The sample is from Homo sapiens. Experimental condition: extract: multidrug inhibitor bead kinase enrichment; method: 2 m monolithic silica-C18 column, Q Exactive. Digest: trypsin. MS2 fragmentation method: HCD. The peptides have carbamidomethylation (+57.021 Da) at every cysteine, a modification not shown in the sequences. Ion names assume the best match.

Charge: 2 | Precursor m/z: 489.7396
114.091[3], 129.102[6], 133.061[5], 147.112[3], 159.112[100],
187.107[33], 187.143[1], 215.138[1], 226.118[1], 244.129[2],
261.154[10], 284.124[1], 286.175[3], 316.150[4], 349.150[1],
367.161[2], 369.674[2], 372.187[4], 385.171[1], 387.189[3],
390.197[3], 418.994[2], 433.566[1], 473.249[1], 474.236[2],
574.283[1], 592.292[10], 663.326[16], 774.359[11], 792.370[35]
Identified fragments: 147.112 y1 +K, 261.154 y2 +N, 390.197 y3 +E, 592.292 y5 +TT, 663.326 y6 +A, 792.370 y7 +Q[Deamidated], 187.107 b2 +SV, 316.150 b3 +Q[Deamidated], 387.189 b4 +A, 129.102 y1-H2O, 244.129 y2-NH3, 372.187 y3-H2O, 574.283 y5-H2O, 774.359 y7-H2O, 159.112 a2
Proposed peptide: SVQ[Deamidated]ATTENK, 0.99
Formula: C39H67N11O18
Theoretical neutral mass: 977.4666 Da
Share of listed intensity explained: 90%
From protein: Delta(3,5)-Delta(2,4)-dienoyl-CoA isomerase, mitochondrial (ECH1, Q13011)
Protein positions: 310-318